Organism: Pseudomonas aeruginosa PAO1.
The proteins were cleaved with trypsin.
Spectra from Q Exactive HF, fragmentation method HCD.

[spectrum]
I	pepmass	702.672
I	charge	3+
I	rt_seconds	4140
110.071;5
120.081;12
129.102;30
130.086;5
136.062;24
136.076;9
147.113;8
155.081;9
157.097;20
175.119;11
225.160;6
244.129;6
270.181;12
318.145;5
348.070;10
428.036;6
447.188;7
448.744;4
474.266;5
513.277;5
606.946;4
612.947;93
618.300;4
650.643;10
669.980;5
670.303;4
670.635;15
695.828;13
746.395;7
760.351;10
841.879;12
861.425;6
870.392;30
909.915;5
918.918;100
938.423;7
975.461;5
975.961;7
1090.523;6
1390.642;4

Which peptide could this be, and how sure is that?
GVLPGYEGGWTQDKQWER - 0.99

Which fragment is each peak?
129.102 a2, 136.076 immonium Y, 155.081 internal PG, 157.097 b2, 175.119 y1, 244.129 internal DK, 270.181 b3, 318.145 internal PGY, 447.188 internal PGYE, 612.947 y15^3, 618.300 y4, 650.643 y16^3, 695.828 y11^2, 746.395 y5, 760.351 y12^2, 841.879 y13^2, 861.425 y6, 870.392 y14^2, 909.915 y15-18^2, 918.918 y15^2, 975.461 y16^2, 975.961 y16^2 iso1, 1090.523 y8, 1390.642 y11